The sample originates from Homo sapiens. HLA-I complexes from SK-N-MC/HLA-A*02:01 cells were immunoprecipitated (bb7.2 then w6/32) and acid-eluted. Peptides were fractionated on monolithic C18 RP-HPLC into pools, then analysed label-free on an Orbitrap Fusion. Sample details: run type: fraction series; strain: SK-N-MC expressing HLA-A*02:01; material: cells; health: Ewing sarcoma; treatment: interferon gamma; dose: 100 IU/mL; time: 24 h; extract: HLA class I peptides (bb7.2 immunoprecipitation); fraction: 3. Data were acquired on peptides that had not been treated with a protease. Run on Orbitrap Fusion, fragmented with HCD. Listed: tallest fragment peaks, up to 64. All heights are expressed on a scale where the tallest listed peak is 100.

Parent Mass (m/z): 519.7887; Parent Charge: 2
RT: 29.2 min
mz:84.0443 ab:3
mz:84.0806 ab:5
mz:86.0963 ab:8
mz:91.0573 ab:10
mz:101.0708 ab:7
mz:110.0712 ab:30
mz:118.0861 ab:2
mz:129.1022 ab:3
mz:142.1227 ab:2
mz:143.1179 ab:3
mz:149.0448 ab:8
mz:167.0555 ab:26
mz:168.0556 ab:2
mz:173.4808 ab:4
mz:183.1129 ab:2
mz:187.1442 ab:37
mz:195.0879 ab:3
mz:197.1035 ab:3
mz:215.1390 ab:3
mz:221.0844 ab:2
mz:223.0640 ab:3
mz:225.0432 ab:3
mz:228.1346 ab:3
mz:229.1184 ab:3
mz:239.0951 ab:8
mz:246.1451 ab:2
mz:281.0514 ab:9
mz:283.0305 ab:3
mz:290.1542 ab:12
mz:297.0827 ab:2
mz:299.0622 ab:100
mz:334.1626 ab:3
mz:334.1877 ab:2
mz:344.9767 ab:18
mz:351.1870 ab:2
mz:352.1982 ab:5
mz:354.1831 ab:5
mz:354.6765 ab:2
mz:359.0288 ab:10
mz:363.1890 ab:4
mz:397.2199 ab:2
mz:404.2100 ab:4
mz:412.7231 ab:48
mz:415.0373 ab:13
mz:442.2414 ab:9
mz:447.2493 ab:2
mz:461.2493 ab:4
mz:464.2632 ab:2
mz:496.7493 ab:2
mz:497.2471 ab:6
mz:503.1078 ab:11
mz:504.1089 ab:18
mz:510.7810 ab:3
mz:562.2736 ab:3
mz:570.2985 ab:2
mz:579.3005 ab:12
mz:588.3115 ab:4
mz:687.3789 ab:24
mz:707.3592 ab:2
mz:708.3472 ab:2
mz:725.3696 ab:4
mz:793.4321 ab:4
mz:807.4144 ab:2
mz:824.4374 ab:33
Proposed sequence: TIHGRIDQV
Assignment confidence: probable, 95%
Alternatives: none in contention
Formula: C44H75N15O14 | Monoisotopic mass: 1037.5618 Da | Share of listed intensity explained: 42% | Bond coverage: 4 of 8 | Protein: COP9 signalosome complex subunit 2 (COPS2, P61201) | Residues: 397-405 | Observed mass: 1037.563 Da | Residues whose order the peaks leave open: T1-I2, G4-D7
Marked peaks: [(118.0861, "y1"), (246.1451, "y2"), (687.3789, "y6"), (824.4374, "y7"), (412.7231, "y7²⁺"), (215.1390, "b2"), (352.1982, "b3"), (793.4321, "b7"), (397.2199, "b7²⁺"), (461.2493, "b8²⁺"), (228.1346, "y2-H2O"), (229.1184, "y2-NH3"), (807.4144, "y7-NH3"), (404.2100, "y7-NH3²⁺"), (334.1877, "b3-H2O"), (187.1442, "a2"), (510.7810, "p-H2O²⁺"), (351.1870, "internal-HGR"), (442.2414, "internal-GRID"), (84.0443, "Imm-Q-NH3"), (86.0963, "Imm-L/I"), (101.0708, "Imm-Q"), (110.0712, "Imm-H")]